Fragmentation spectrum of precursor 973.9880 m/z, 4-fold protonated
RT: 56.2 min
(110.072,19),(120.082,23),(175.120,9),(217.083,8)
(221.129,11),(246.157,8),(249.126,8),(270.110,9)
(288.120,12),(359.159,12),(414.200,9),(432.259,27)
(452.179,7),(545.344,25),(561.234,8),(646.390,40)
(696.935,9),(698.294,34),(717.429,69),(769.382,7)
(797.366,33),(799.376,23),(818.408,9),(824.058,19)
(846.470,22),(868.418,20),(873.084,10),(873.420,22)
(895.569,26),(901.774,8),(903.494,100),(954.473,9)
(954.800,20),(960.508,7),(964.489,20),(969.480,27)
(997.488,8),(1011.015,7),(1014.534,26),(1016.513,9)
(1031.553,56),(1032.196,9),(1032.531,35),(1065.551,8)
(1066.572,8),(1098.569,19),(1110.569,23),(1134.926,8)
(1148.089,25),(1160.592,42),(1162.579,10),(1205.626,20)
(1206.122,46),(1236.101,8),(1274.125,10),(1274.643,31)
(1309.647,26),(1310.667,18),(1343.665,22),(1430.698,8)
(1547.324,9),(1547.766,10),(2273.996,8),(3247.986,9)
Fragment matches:
175.12	y1
246.16	y2
432.26	y4
545.34	y5
646.39	y6
717.43	y7
846.47	y8
903.49	y9
1031.55	y10
1160.59	y11
288.12	b3
1014.53	y10-NH3
270.11	b3-H2O
359.16	int(GEAT)
120.08	imm(F)
Sequence: ETGNGGGVINLNAFDPTLPKTM(ox)TQFLEQGEATLSVAR
Estimated probability: 0.90
Modifications: oxidation on M22 | Formula: C168H270N46O58S | Calculated monoisotopic mass: 3891.9313 Da | Bond coverage: 11 of 36 | Precursor neutral mass: 3891.923 Da | Residues the ladder does not order: E1-G3, N4-L26, S34-V35

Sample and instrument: Taxon: Homo sapiens. Precursor fragmentation: HCD.